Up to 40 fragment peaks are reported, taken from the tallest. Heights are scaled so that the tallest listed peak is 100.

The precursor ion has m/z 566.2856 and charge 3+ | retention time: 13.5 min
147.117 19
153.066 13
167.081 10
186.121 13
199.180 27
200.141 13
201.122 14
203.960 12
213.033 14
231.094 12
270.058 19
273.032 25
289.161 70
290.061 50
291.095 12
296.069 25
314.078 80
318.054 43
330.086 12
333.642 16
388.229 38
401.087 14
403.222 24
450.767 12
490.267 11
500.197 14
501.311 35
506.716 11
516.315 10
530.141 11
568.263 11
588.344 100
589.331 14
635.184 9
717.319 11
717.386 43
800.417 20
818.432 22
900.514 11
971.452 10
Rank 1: IIPSAEDPNEDIVER (confidence 60%)
Observed mass: 1695.835 Da
Matched peaks:
  199.180 a2
  403.222 y3
  516.315 y4

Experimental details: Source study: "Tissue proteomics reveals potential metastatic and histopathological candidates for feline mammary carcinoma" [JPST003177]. Sample conditions: organism: Felis catus; health: feline mammary carcinoma. The digesting enzyme was trypsin.